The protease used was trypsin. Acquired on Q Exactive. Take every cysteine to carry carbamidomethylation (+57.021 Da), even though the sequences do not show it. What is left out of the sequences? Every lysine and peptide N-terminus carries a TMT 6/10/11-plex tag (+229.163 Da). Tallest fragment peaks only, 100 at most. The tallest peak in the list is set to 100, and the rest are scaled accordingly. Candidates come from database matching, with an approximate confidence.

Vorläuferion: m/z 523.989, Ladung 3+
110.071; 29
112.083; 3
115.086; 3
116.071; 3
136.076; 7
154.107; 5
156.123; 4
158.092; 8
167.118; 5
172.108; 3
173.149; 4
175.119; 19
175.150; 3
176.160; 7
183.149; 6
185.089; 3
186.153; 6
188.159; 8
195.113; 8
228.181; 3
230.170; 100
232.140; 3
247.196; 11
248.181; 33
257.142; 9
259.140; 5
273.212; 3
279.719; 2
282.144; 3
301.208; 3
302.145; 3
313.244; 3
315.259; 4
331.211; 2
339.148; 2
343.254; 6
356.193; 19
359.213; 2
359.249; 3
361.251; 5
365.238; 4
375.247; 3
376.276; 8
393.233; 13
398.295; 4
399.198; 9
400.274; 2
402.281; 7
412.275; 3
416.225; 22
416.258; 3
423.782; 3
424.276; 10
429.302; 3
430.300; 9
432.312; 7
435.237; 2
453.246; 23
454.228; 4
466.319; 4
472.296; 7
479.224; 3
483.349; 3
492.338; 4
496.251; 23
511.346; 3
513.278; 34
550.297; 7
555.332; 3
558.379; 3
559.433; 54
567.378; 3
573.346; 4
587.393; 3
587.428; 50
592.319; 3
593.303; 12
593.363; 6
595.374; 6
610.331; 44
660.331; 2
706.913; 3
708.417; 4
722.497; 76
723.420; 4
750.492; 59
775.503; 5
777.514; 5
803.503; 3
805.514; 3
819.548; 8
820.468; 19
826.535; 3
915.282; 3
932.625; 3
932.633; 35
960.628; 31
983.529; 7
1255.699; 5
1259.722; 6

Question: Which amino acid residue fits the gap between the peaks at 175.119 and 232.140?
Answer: gap=57.021; residue=glycine (G); residue mass=57.021

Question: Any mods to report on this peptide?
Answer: None to report.

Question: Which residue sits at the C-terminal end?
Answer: R, that is, arginine.

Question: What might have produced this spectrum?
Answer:
* KYPLPPPSGR (0.99)

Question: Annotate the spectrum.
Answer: tag ion 230.170, a(2) 722.497, b(2) 750.492, a(1) 559.433, b(1) 587.428, y(6) 610.331, a(4) 932.633, y(5) 513.278, b(4) 960.628, y(5)-NH3 496.251, y(4) 416.225, y(1) 175.119, y(8) 820.468, y(6)-NH3 593.303, b(3) 2+ 424.276, y(4)-NH3 399.198, y(5) 2+ 257.142, internal PP 195.113, a(3) 819.548, y(1)-NH3 158.092, y(9) 983.529, Y immonium 136.076, internal PP-CO 167.118, y(7) 723.420, y(2) 232.140, y(3)-NH3 302.145, y(6)-H2O 592.319, internal PPS 282.144

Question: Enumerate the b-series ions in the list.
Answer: b1, b2, b3 and b4.

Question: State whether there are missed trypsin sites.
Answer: 1 skipped, after K1.

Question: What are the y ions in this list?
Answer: y1, y2, y4, y5, y6, y7, y8 and y9.

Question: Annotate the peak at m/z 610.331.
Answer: The identity of the m/z 610.331 peak is y(6): the last 6 residues (PPPSGR), charge 1+.